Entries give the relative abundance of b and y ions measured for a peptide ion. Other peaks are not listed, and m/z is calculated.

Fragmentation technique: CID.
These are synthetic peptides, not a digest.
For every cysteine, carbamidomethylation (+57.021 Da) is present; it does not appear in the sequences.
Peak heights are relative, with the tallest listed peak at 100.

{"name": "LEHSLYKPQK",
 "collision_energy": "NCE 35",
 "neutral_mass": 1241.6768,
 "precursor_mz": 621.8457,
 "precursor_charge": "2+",
 "x": [243.134,275.171,372.224,380.193,467.225,500.319,548.793,565.304,580.309,663.382,743.372,776.466,863.499,871.467,1000.557,1096.579],
 "height": [1,3,27,20,10,100,5,6,19,30,25,22,45,13,9,6],
 "ann": ["b2","y2","y3","b3","b4","y4","b9++","y9++","b5","y5","b6","y6","y7","b7","y8","b9"]}

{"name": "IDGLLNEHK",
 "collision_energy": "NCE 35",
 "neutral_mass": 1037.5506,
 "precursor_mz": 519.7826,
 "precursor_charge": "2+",
 "x": [229.118,284.172,286.140,320.674,377.216,399.224,405.727,413.214,446.730,463.241,512.308,527.257,640.341,753.425,755.393,810.447,892.452,925.474],
 "height": [10,8,18,2,2,13,100,6,6,39,7,16,47,6,4,35,13,12],
 "ann": ["b2","y2","b3","y5++","y6++","b4","y7++","y3","b8++","y8++","b5","y4","y5","y6","b7","y7","b8","y8"]}

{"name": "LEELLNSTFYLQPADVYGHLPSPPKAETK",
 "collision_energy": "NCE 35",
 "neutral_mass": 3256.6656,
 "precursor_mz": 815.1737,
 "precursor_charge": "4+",
 "x": [243.134,372.177,485.261,570.633,598.345,602.838,631.349,645.671,683.365,712.388,737.720,762.414,770.441,786.742,799.420,820.425,849.436,855.446,887.450,900.467,903.973,925.145,937.485,954.525,961.164,962.839,968.002,1004.178,1005.854,1024.544,1037.861,1047.536,1048.868,1067.609,1106.076,1179.610,1210.599,1230.134,1273.650,1323.683,1451.742],
 "height": [2,3,4,2,6,13,1,2,4,6,7,13,3,5,4,1,8,5,14,3,100,23,1,3,1,11,15,3,20,12,1,3,2,1,9,5,5,2,1,2,2],
 "ann": ["b2","b3","b4","y16+++","b5","y11++","y12++","y18+++","y19+++","b6","y20+++","y14++","y7","y21+++","b7","y22+++","y23+++","y16++","y24+++","b8","y17++","y25+++","b25+++","y9","b26+++","y26+++","y18++","b27+++","y27+++","y19++","b28+++","b9","y28+++","y10","y20++","y21++","b10","y22++","y23++","b11","b12"]}

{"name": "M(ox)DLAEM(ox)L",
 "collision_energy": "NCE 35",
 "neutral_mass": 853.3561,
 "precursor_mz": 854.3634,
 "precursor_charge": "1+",
 "x": [263.070,279.137,376.154,408.180,447.191,479.217,576.233,592.301,707.328,723.269],
 "height": [3,6,16,12,11,20,53,26,4,100],
 "ann": ["b2","y2","b3","y3","b4","y4","b5","y5","y6","b6"]}

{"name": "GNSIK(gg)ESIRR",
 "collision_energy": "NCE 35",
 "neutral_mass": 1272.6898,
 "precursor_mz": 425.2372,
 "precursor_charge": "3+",
 "x": [172.072,175.119,259.104,266.172,331.220,372.188,415.704,444.304,451.762,472.246,508.304,531.336,550.296,551.820,608.841,614.326,743.368],
 "height": [11,5,6,7,14,10,14,1,53,3,62,12,12,100,3,3,1],
 "ann": ["b2","y1","b3","y4++","y2","b4","b7++","y3","y6++","b8++","y7++","y4","b9++","y8++","y9++","b5","b6"]}

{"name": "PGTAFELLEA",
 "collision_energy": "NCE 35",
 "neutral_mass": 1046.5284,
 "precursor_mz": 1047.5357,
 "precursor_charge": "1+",
 "x": [474.235,574.308,603.277,716.361,792.414,829.445,958.488],
 "height": [9,7,28,36,1,77,100],
 "ann": ["b5","y5","b6","b7","y7","b8","b9"]}